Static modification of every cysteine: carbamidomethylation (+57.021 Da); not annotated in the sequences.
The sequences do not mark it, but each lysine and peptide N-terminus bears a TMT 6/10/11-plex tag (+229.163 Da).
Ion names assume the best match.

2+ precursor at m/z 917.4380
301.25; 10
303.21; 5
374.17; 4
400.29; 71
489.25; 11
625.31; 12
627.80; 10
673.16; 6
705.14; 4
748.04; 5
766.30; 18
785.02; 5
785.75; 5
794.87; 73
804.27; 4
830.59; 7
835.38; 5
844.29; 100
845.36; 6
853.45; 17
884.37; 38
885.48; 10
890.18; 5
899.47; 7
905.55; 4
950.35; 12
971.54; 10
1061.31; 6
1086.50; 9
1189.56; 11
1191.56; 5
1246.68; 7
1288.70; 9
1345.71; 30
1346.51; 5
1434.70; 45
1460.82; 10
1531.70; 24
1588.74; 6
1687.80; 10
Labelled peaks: 303.21 = y3, 374.17 = y4, 489.25 = y5, 950.35 = y9, 1434.70 = y13, 301.25 = b1, 400.29 = b2, 625.31 = b4, 884.37 = b6, 971.54 = b7, 1086.50 = b8, 1246.68 = b9, 1345.71 = b10, 1460.82 = b11, 1531.70 = b12, 1588.74 = b13, 1687.80 = b14, 1191.56 = y11-18, 885.48 = b6 iso1, 1346.51 = b10 iso1
Interpretation: AVPQCVSDCVDAGVQ, 0.99
Modified residues: only the fixed ones | Chemical formula: C72[13C]4H125N20[15N]O27S2 | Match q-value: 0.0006 | Measured neutral mass: 1832.861 Da

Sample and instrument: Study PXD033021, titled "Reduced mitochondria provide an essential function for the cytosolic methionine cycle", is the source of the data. The sample under study is from Paratrimastix pyriformis. Cleavage enzyme: trypsin. Fragmentation by CID; spectra measured on Orbitrap Fusion. Fragment m/z values are accurate only to about 0.5.